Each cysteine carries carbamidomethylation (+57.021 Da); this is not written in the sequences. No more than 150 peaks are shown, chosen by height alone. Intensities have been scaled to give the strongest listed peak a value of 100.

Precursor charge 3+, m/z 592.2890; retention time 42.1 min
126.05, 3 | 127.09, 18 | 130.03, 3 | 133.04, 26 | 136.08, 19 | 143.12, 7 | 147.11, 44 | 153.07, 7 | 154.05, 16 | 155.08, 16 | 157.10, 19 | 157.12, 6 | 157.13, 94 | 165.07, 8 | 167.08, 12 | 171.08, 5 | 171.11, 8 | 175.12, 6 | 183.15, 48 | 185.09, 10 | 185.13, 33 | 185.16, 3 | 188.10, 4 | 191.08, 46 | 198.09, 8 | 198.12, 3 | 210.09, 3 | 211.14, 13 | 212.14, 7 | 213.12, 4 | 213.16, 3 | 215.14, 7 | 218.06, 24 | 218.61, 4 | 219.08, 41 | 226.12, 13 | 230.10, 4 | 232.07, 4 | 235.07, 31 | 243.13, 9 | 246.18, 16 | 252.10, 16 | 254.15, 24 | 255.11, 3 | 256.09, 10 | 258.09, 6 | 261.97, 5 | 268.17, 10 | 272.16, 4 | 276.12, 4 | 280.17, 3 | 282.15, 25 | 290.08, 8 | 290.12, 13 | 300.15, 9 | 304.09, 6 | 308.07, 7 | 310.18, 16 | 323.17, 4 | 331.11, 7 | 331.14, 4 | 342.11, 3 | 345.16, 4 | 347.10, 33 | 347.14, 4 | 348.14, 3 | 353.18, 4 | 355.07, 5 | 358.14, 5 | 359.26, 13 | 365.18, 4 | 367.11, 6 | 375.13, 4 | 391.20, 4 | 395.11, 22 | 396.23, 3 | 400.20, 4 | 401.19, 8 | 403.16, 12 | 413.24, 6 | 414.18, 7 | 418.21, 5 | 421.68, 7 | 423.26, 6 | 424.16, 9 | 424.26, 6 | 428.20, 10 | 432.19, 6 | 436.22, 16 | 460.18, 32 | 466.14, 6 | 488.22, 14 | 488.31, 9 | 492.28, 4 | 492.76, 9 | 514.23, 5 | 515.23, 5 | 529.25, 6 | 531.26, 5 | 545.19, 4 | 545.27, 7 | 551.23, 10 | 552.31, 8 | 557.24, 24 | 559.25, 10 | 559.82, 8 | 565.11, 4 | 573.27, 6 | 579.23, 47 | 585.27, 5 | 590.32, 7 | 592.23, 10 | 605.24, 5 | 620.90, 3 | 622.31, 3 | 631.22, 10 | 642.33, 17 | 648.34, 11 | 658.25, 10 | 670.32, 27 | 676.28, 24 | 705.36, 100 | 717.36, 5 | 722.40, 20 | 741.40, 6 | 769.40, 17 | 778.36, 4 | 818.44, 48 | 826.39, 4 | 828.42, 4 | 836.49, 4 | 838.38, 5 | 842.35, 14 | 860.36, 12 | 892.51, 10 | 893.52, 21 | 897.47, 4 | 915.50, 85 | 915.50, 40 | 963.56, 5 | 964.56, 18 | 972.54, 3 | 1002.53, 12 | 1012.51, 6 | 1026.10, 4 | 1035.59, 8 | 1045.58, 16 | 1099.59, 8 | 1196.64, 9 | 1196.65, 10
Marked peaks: C(cam) immonium at 133.04, y(1) at 147.11, a(2) at 157.13, b(2) at 185.13, y(2) at 246.18, b(3)-H2O at 254.15, internal-PLG at 268.17, b(3) at 272.16, internal-PPS at 282.15, internal-LGC at 331.14, internal-GCE at 347.10, y(6)++ at 353.18, y(3) at 359.26, internal-SM[Oxidation]C at 395.11, b(4)-H2O at 401.19, internal-CEL at 403.16, internal-PLGC at 428.20, internal-LGCE at 460.18, y(4) at 488.31, internal-PPSPL at 492.28, y(9)-H2O++ at 492.76, b(5)-CH4SO at 515.23, a(5) at 551.23, internal-PLGCE at 557.24, b(5) at 579.23, y(5) at 648.34, y(12)-NH3++ at 670.32, b(6) at 676.28, y(6) at 705.36, y(7) at 818.44, b(8)-H2O at 842.35, b(8) at 860.36, y(8) at 915.50, y(9) at 1002.53, y(10) at 1099.59, y(11) at 1196.64
Peptide call: ALSM[Oxidation]CPPSPLGCELVK
Assignment confidence: secure, 99%
PTMs: oxidation on M4; Molecular formula: C75H127N19O24S3; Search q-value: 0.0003; Protein's organism: Canis lupus; Observed mass: 1773.845 Da; Order taken from the database: A1-L2, M4-C5

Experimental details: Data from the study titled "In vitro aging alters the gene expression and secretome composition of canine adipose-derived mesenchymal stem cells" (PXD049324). Sampled organism(s): Canis lupus familiaris. Sample details: strain: adipose-derived mesenchymal stem cells; material: secretome (conditioned culture medium); health: healthy donor; medium: serum-free DMEM low glucose, 48 h; extract: TCA/deoxycholate protein precipitation, trypsin digest. Cleaved with trypsin. The instrument was Q Exactive Plus.